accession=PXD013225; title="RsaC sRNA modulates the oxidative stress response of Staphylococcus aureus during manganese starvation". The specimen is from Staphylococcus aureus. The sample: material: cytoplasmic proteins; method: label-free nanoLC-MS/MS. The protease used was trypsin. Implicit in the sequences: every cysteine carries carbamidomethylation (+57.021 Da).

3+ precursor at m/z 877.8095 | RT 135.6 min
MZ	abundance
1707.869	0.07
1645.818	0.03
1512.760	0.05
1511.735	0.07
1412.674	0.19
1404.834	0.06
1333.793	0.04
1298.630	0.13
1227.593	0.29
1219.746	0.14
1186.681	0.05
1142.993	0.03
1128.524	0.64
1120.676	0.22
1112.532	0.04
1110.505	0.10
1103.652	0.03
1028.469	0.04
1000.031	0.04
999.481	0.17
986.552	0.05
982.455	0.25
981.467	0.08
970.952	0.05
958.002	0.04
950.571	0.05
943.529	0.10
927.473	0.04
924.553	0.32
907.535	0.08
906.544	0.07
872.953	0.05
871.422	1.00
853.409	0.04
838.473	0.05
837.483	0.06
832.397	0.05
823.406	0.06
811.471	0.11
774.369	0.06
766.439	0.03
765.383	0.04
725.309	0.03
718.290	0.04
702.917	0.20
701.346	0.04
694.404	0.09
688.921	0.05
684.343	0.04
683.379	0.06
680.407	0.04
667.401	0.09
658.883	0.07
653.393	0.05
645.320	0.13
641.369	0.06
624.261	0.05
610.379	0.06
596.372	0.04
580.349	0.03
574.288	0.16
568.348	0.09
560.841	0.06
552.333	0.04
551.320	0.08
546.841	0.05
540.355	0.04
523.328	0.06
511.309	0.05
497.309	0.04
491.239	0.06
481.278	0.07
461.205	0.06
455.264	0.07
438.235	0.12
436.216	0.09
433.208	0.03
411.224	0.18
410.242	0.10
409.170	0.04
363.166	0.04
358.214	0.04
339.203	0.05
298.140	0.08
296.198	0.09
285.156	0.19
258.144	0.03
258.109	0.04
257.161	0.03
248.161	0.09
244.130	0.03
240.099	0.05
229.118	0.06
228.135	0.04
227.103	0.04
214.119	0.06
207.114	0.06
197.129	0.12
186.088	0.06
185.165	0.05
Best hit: LGLGNIDKLPVVNAVEQPEAYYTK, 0.99
Modifications: none
Calculated monoisotopic mass: 2630.3956 Da
Stretches of unproven order: L1-N5, T23-K24
Fragment annotation: 871.422 is y(7), 1128.524 is y(9), 924.553 is b(9), 1227.593 is y(10), 982.455 is y(8)-NH3, 1120.676 is b(11), 702.917 is b(14)(2+), 1412.674 is y(12), 285.156 is internal-LGN, 411.224 is y(3), 999.481 is y(8), 574.288 is y(4), 1219.746 is b(12), 645.320 is y(5), 1298.630 is y(11), 197.129 is internal-PV, 438.235 is b(5)-NH3, 811.471 is b(8), 410.242 is internal-PVVN, 1110.505 is y(9)-H2O, 296.198 is internal-PVV, 568.348 is b(6), 667.401 is b(13)(2+), 694.404 is b(14)-NH3(2+), 436.216 is y(7)(2+), 248.161 is y(2), 298.140 is internal-PEA, 551.320 is b(6)-NH3, 907.535 is b(9)-NH3, 981.467 is y(8)-H2O, 481.278 is internal-PVVNA, 658.883 is b(13)-NH3(2+), 906.544 is b(9)-H2O, 1707.869 is y(15), 1511.735 is y(13), 455.264 is b(5), 774.369 is y(6), 186.088 is internal-NA, 229.118 is internal-ID, 491.239 is y(8)-H2O(2+), 610.379 is b(12)(2+), 214.119 is internal-VN, 1404.834 is b(14), 683.379 is b(7), 560.841 is b(11)(2+), 461.205 is internal-PEAY, 240.099 is internal-EQ-H2O, 511.309 is b(10)(2+), 227.103 is internal-PE, 228.135 is internal-NI, 853.409 is y(7)-H2O, 258.109 is internal-EQ, 540.355 is a(6), 1333.793 is b(13), 552.333 is b(11)-NH3(2+), 244.130 is internal-DK, 1103.652 is b(11)-NH3, 580.349 is internal-PVVNAV